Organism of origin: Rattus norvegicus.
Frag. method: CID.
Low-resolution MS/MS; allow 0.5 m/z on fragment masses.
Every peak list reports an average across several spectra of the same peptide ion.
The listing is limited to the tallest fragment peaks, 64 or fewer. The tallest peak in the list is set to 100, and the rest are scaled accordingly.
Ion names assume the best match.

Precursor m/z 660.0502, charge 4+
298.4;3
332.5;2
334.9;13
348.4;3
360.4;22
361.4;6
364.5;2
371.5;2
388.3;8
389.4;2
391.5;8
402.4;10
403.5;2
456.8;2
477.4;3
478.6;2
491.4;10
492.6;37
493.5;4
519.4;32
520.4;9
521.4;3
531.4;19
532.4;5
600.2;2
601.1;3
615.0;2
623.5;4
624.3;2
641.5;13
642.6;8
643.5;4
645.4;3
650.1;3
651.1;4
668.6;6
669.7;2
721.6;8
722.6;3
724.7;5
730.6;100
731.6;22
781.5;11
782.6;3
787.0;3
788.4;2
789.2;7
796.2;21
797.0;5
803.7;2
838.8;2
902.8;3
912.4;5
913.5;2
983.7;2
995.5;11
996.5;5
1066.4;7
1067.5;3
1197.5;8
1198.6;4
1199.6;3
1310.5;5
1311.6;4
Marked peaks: y3 +VQR at 402.4, y4 +E at 531.4, y5 +H at 668.6, y5++ at 334.9, y6 +I at 781.5, y8 +AM at 983.7, y8++ at 492.6, y12++ at 730.6, b6 at 788.4, y12-H2O++ at 721.6, y3 iso1 at 403.5, y4 iso1 at 532.4, y5 iso1 at 669.7, y6 iso1 at 782.6
Peptide candidates:
#1 PC[Carbamidomethyl]MQDRSRM[Oxidation]PYTDAMIHEVQR (confidence 50%)
#2 PC[Carbamidomethyl]M[Oxidation]QDRSRMPYTDAMIHEVQR (confidence 50%)
The site of the modification is ambiguous.